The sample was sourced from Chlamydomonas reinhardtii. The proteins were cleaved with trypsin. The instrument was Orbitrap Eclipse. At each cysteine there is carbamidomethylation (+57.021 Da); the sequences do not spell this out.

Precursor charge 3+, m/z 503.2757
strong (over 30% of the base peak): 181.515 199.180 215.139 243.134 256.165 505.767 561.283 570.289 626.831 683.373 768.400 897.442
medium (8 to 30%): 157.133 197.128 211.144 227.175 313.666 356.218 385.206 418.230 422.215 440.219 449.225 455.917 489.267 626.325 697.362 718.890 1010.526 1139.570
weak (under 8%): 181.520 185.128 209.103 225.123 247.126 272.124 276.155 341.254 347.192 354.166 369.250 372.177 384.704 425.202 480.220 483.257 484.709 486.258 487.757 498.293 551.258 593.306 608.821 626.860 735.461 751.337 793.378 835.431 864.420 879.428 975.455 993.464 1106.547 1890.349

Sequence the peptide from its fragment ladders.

For the precursor at m/z 503.2757 in charge state 3+, the neutral mass is 1506.805 Da.

y series, C-terminal end first, starting from the mass of water plus a proton (19.018):
y2 276.155: +257.137 = a gap, perhaps E + K, or R + T
y3 347.192: +71.037 = A
y4 418.230: +71.038 = A
y5 489.267: +71.037 = A
y6 626.325: +137.058 = H
y7 697.362: +71.037 = A
y8 768.400: +71.038 = A
y9 897.442: +129.042 = E
y10 1010.526: +113.084 = L/I
y11 1139.570: +129.044 = E
Gap from the last y ion to MH+: 368.24 = a gap, not read here

With a proton (1.007) as the starting point, the b ladder from the N-terminus reads:
b ion 256.165: +255.158 = a gap, perhaps R + V
b ion 369.250: +113.085 = L/I
b ion 498.293: +129.043 = E

The steps fix (255.158 Da)LELEAAHAAA(257.137 Da), where a mass stands for residues that they leave open. I and L are not distinguished.

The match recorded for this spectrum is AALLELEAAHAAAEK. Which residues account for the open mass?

255.158 = AAL (calculated 255.158)
257.137 = EK (calculated 257.138)
Calculated mass 1506.804 Da; observed 1506.805 Da.

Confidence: 99%
Peak labels: internal-AL-CO (157.133) | internal-AL (185.128) | internal-LL-CO (199.180) | internal-AH (209.103) | internal-LE-CO (215.139) | internal-LE-H2O (225.123) | internal-LL (227.175) | internal-LE (243.134) | b3 (256.165) | internal-EAA (272.124) | y2 (276.155) | y6++ (313.666) | a4 (341.254) | y3 (347.192) | internal-ELE-H2O (354.166) | internal-LLE (356.218) | b4 (369.250) | internal-ELE (372.177) | y8++ (384.704) | internal-LEAA (385.206) | y4 (418.230) | y9-H2O++ (440.219) | y9++ (449.225) | y13+++ (455.917) | y5 (489.267) | b5 (498.293) | y10++ (505.767) | y11-H2O++ (561.283) | y11++ (570.289) | y6 (626.325) | y12++ (626.831) | y13++ (683.373) | y7 (697.362) | y14++ (718.890) | y8 (768.400) | y9-H2O (879.428) | y9 (897.442) | y10 (1010.526) | y11 (1139.570)